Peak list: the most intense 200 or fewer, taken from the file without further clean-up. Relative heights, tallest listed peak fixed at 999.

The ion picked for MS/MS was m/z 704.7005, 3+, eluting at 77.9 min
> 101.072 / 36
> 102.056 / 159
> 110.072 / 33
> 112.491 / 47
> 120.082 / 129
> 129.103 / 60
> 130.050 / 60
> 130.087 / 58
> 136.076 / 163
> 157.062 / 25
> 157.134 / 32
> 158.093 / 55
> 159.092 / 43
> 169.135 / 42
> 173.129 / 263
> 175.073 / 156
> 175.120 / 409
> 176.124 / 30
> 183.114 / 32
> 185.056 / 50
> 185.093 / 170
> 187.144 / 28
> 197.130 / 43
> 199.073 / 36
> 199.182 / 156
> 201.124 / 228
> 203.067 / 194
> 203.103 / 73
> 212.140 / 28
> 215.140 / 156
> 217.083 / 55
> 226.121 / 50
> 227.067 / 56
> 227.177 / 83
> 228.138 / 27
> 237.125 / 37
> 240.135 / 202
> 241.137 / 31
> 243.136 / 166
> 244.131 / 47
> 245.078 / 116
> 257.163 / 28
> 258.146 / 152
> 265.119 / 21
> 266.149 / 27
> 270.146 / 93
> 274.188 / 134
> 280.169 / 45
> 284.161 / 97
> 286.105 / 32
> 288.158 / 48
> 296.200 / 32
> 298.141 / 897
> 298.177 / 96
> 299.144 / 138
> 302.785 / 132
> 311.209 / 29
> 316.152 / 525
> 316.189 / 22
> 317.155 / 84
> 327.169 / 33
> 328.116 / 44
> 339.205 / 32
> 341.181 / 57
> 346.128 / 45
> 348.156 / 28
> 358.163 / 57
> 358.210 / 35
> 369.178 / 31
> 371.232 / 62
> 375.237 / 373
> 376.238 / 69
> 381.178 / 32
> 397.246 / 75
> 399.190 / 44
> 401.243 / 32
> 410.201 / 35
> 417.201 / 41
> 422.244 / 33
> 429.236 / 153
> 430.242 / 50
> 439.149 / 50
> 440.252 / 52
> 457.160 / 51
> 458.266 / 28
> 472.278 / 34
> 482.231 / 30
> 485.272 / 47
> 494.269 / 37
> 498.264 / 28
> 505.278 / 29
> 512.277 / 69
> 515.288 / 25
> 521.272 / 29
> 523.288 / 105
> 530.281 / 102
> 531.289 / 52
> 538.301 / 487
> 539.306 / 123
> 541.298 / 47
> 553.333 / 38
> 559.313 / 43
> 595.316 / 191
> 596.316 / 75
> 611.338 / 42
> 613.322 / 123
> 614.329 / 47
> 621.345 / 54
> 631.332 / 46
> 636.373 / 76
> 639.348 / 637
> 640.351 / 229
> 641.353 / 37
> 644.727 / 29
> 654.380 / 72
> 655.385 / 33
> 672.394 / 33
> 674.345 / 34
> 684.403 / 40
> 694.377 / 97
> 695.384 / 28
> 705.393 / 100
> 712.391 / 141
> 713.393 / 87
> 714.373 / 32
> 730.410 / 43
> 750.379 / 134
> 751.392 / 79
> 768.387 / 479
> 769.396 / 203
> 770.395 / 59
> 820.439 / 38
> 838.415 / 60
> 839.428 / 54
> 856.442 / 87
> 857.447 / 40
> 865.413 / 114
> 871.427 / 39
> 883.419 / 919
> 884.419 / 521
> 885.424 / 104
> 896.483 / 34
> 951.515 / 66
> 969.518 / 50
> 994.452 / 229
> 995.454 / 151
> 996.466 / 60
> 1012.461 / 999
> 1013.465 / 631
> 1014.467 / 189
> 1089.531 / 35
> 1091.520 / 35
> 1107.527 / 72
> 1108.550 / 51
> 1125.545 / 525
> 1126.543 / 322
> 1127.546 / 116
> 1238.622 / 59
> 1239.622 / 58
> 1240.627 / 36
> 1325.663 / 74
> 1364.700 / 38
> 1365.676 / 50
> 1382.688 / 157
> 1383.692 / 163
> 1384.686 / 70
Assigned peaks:
175.120 → y1
274.188 → y2
375.237 → y3
538.301 → y4
639.348 → y5
768.387 → y6
883.419 → y7
1012.461 → y8
1125.545 → y9
1238.622 → y10
1325.663 → y11
1382.688 → y12
203.067 → b2
316.152 → b3
429.236 → b4
530.281 → b5
631.332 → b6
158.093 → y1-NH3
257.163 → y2-NH3
358.210 → y3-NH3
521.272 → y4-NH3
750.379 → y6-H2O
865.413 → y7-H2O
994.452 → y8-H2O
1107.527 → y9-H2O
185.056 → b2-H2O
298.141 → b3-H2O
512.277 → b5-H2O
613.322 → b6-H2O
712.391 → b7-H2O
856.442 → b9-H2O
175.073 → a2
288.158 → a3
401.243 → a4
173.129 → int SL-CO
183.114 → int SL-H2O
185.093 → int TT-H2O
187.144 → int LT-CO
197.130 → int LT-H2O
199.182 → int LL-CO
201.124 → int SL
203.103 → int TT
215.140 → int LT
217.083 → int ED-CO
226.121 → int VGS-H2O
227.067 → int ED-H2O
227.177 → int LL
237.125 → int TY-CO
240.135 → int TVG-H2O
243.136 → int LE
244.131 → int VGS
245.078 → int ED
258.146 → int TVG
265.119 → int TY
298.177 → int LTT-H2O
316.189 → int LTT
328.116 → int DET-H2O
346.128 → int DET
358.163 → int LED
371.232 → int GSLL
102.056 → immonium E
136.076 → immonium Y
176.124 → y1 13C
241.137 → int TVG-H2O 13C
299.144 → b3-H2O 13C
317.155 → b3 13C
376.238 → y3 13C
430.242 → b4 13C
531.289 → b5 13C
539.306 → y4 13C
614.329 → b6-H2O 13C
640.351 → y5 13C
641.353 → y5 13C2
713.393 → b7-H2O 13C
769.396 → y6 13C
770.395 → y6 13C2
857.447 → b9-H2O 13C
884.419 → y7 13C
885.424 → y7 13C2
995.454 → y8-H2O 13C
996.466 → y8-H2O 13C2
1013.465 → y8 13C
1014.467 → y8 13C2
1126.543 → y9 13C
1127.546 → y9 13C2
1239.622 → y10 13C
1240.627 → y10 13C2
1383.692 → y12 13C
1384.686 → y12 13C2
Match: DSLLTTVGSLLEDETYTVR (prob. 99%)
Modifications: none; Molecular formula: C91H150N22O35; Calculated monoisotopic mass: 2111.0634 Da; Mass error: +7.7 ppm; Cleavages seen: 17 of 18; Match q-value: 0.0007; Neutral mass: 2111.080 Da; Specificity: one end was not made by the enzyme; Residues the ladder does not order: D1-S2

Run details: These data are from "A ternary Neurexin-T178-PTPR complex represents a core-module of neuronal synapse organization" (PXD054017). The study's record names Mus musculus and Rattus norvegicus. Multi-epitope affinity purifications with many antibodies against synaptic proteins, using solubilized mouse brain membranes, were analysed by label-free MS to map trans-synaptic protein networks; IgG and target-knockout APs serve as negative controls. Knockdown of the tetraspanin T178B in cultured neurons tested its role in the Neurexin-T178-PTPR core module. Protein digestion was performed with trypsin. Fragment ions were generated by HCD.